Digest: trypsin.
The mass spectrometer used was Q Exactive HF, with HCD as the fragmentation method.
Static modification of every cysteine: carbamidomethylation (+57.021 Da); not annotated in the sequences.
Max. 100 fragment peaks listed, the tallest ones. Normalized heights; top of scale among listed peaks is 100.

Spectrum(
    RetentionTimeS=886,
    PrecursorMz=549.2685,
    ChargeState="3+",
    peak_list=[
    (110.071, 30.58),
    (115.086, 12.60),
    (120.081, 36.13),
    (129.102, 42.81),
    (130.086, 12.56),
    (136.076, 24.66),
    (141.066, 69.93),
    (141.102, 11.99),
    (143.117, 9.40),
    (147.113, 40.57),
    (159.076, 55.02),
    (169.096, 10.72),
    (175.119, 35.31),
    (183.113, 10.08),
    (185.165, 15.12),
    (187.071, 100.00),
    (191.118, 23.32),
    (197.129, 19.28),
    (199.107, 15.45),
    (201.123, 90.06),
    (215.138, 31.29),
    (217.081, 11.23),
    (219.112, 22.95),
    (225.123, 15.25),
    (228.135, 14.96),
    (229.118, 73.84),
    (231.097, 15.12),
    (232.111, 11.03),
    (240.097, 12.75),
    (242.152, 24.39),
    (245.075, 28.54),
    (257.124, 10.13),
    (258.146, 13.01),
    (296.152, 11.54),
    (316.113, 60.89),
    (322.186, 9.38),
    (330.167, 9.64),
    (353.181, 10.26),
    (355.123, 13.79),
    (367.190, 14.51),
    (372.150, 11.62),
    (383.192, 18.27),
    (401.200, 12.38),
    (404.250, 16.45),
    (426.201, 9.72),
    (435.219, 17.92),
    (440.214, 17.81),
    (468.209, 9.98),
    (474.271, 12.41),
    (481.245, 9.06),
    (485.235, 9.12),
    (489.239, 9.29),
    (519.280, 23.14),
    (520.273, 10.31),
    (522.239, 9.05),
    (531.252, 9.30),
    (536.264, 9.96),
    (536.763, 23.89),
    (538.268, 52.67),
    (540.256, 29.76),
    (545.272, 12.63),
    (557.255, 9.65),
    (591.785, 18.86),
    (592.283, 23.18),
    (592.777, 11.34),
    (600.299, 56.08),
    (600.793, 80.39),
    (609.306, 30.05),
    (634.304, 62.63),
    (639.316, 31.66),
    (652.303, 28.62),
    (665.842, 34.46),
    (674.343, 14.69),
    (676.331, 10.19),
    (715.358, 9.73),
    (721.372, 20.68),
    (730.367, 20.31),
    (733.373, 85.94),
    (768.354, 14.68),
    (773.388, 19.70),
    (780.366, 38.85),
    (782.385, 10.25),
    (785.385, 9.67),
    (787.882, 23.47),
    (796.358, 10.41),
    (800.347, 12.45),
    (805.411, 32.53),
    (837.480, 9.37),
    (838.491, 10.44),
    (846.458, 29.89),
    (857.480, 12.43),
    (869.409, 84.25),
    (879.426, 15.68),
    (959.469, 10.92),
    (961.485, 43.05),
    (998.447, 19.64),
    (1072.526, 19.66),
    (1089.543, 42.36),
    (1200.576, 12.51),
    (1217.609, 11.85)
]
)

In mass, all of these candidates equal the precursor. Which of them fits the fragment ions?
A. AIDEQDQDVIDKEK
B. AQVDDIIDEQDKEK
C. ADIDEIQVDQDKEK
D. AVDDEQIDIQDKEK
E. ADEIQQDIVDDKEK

Candidate E. Matched b and y ion counts: 11 for A, 4 for B, 6 for C, 4 for D and 20 for E.

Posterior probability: 99%
Ions assigned: [(129.102, "y1-H2O"), (130.086, "y1-NH3"), (147.113, "y1"), (159.076, "a2"), (187.071, "b2"), (201.123, "int DI-CO"), (217.081, "int DE-CO"), (229.118, "int DI"), (242.152, "int IQ"), (245.075, "int DE"), (257.124, "int QQ"), (258.146, "y2-H2O"), (316.113, "b3"), (367.190, "y6++"), (372.150, "int QQD"), (404.250, "y3"), (481.245, "y8++"), (485.235, "int IQQD"), (519.280, "y4"), (536.264, "y9-H2O++"), (536.763, "y9-NH3++"), (545.272, "y9++"), (557.255, "b5"), (600.299, "y10-H2O++"), (600.793, "y10-NH3++"), (609.306, "y10++"), (634.304, "y5"), (665.842, "y11++"), (715.358, "y6-H2O"), (730.367, "y12++"), (733.373, "y6"), (787.882, "y13++"), (800.347, "b7"), (846.458, "y7"), (961.485, "y8"), (1089.543, "y9"), (1200.576, "y10-NH3"), (1217.609, "y10")]